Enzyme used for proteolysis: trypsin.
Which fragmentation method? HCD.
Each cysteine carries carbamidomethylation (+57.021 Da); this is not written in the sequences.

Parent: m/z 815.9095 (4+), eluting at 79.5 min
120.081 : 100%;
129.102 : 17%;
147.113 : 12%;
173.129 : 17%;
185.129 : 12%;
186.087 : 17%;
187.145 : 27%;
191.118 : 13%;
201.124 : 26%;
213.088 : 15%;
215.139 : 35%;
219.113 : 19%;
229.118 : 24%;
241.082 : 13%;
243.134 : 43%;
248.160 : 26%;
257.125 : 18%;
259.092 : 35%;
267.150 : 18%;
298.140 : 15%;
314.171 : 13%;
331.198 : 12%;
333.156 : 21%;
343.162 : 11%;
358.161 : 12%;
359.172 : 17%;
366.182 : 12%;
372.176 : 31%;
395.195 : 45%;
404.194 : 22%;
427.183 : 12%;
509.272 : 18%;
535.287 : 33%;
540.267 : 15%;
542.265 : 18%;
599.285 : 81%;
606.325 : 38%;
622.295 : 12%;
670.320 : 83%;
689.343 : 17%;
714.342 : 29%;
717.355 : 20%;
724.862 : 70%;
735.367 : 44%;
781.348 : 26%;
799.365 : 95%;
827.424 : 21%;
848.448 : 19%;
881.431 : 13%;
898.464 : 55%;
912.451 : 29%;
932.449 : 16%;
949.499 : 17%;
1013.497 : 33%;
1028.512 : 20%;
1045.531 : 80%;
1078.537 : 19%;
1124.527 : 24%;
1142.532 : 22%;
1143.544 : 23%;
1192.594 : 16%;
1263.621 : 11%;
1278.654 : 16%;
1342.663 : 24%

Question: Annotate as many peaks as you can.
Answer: 147.113 (y1 +K); 248.160 (y2 +T); 395.195 (y3 +M[Oxidation]); 542.265 (y4 +F); 599.285 (y5 +G); 670.320 (y6 +A); 799.365 (y7 +E); 912.451 (y8 +I); 1013.497 (y9 +T); 1142.532 (y10 +E); 1342.663 (y12 +SI); 229.118 (b2 +LD); 343.162 (b3 +N); 714.342 (b6 +NKE); 827.424 (b7 +L); 898.464 (b8 +A); 1045.531 (b9 +F); 1192.594 (b10 +F); 689.343 (b12++ +AN); 724.862 (b13++ +A); 129.102 (y1-H2O); 331.198 (y3-CH4SO); 535.287 (y5-CH4SO); 606.325 (y6-CH4SO); 735.367 (y7-CH4SO); 781.348 (y7-H2O); 848.448 (y8-CH4SO); 949.499 (y9-CH4SO); 1078.537 (y10-CH4SO); 1124.527 (y10-H2O); 1278.654 (y12-CH4SO); 881.431 (b8-NH3); 1028.512 (b9-NH3); 201.124 (a2); 185.129 (internal-LA); 186.087 (internal-AN); 187.145 (internal-TI-CO); 191.118 (internal-AF-CO); 215.139 (internal-TI); 219.113 (internal-AF); 241.082 (internal-EE-H2O); 243.134 (internal-EL); 257.125 (internal-ANA); 259.092 (internal-EE); 314.171 (internal-ELA); 333.156 (internal-FAN); 358.161 (internal-EEV); 366.182 (internal-AFF); 372.176 (internal-LEE); 404.194 (internal-FANA); 120.081 (imm(F)); 1143.544 (y10 isotope)

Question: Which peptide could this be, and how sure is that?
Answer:
1. LDNNKELAFFANALEEVSIETIEAGFM[Oxidation]TK | very strong, 99%